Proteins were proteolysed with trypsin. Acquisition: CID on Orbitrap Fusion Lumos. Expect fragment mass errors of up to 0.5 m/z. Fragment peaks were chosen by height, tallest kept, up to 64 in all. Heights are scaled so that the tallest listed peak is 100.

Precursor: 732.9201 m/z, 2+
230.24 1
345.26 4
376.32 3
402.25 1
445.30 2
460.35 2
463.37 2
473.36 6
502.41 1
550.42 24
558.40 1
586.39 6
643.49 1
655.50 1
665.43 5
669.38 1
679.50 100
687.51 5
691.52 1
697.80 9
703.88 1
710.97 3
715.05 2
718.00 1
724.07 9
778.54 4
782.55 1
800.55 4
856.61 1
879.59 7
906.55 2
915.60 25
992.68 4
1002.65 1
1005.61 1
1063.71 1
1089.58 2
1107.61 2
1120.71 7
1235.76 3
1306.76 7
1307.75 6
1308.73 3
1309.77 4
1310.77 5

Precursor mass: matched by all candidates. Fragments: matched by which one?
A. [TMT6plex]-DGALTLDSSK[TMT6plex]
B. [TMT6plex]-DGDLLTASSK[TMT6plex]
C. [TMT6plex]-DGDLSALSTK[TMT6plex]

Answer A: [TMT6plex]-DGALTLDSSK[TMT6plex]. b and y ions with a match: 18 for A, 10 for B and 6 for C.

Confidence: confident, 99%
Explained peaks: 345.26 -> b(1)+, 376.32 -> y(1)+, 402.25 -> b(2)+, 463.37 -> y(2)+, 473.36 -> b(3)+, 550.42 -> y(3)+, 586.39 -> b(4)+, 665.43 -> y(4)+, 687.51 -> b(5)+, 724.07 -> precursor-H2O++, 778.54 -> y(5)+, 782.55 -> b(6)-H2O+, 800.55 -> b(6)+, 879.59 -> y(6)+, 915.60 -> b(7)+, 992.68 -> y(7)+, 1002.65 -> b(8)+, 1089.58 -> b(9)+, 1120.71 -> y(9)+